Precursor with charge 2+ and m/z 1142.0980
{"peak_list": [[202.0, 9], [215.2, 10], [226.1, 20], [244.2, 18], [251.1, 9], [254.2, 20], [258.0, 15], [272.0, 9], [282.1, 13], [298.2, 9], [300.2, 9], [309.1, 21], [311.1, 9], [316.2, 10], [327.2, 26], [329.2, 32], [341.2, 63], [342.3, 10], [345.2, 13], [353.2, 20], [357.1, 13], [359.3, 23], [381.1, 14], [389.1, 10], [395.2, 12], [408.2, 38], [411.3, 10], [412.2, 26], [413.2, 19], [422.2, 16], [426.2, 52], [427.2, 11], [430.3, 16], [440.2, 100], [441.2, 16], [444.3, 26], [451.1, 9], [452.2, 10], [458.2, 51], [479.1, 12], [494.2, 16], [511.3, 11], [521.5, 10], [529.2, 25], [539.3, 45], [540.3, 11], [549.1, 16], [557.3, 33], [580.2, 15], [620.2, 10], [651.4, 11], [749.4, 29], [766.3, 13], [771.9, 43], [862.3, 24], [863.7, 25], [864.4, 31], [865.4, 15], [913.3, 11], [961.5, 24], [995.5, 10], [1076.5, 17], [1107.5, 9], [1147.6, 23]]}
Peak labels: 389.1 -> y(3); 620.2 -> y(5); 749.4 -> y(6); 862.3 -> y(7); 961.5 -> y(8); 1076.5 -> y(9); 1147.6 -> y(10); 771.9 -> y(14)++; 864.4 -> y(16)++; 244.2 -> b(3); 357.1 -> b(4); 458.2 -> b(5); 557.3 -> b(6); 226.1 -> b(3)-H2O; 440.2 -> b(5)-H2O; 539.3 -> b(6)-H2O; 329.2 -> a(4); 430.3 -> a(5); 529.2 -> a(6); 441.2 -> b(5)-H2O iso1; 540.3 -> b(6)-H2O iso1
Assignment: VSGITVPSPVAQADVIEAC[Carbamidomethyl]LEK (prob. 99%)
Mods: carbamidomethylation on C19; Formula: C99H167N25O34S; Theoretical neutral mass: 2282.1828 Da; Precursor error: -0.6 ppm; Explained intensity: 45%; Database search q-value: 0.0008; Protein: Polyketide synthase PksM (pksM, P40872); Location: 669-690; Neutral mass: 2282.181 Da; Order taken from the database: V1-G3, P7-S8, P9-Q12, A18-C19, L20-K22

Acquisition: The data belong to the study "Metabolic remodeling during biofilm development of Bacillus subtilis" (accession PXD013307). The sample under study is from Bacillus subtilis subsp. subtilis NCIB 3610 = ATCC 6051 = DSM 10. Conditions of this sample: strain: NCIB 3610; material: pellicle biofilm cells; time: 32 h. The digest was prepared with trypsin. Which fragmentation method? HCD. Fragment tolerance: 0.5 m/z.